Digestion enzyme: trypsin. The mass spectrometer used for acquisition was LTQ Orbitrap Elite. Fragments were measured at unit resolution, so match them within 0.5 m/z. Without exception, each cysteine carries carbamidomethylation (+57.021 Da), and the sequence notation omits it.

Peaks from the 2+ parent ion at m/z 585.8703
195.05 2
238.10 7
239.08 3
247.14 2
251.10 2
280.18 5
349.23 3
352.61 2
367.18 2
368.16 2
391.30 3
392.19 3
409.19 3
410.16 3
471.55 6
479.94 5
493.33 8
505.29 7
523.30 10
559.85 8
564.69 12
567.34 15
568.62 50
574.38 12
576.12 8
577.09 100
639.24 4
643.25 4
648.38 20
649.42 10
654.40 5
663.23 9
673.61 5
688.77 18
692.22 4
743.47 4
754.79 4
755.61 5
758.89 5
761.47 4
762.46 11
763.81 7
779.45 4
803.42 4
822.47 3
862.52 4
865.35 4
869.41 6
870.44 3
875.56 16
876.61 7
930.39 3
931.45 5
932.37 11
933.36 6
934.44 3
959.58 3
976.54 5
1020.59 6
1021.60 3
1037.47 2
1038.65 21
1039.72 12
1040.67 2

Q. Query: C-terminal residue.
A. Lysine, i.e. K.

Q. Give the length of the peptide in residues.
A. 9 residues.

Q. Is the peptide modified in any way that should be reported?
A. Yes, as follows: a SILAC label on K1 and a SILAC label on K9.

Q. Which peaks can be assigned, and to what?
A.
m/z 577.09: prec-H2O²⁺
m/z 1038.65: y8
m/z 875.56: y7
m/z 1039.72: y8 M+1
m/z 762.46: y6
m/z 649.42: y5
m/z 876.61: y7 M+1
m/z 505.29: b4-NH3
m/z 779.45: b6
m/z 761.47: b6-H2O
m/z 409.19: b3
m/z 391.30: b3-H2O

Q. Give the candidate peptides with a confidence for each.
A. K[Label:2H(4)]YLLQEQLK[Label:2H(4)] (confidence 0.99)

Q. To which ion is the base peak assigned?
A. m/z 577.09 is assigned as prec-H2O²⁺, that is, the whole peptide after loss of water.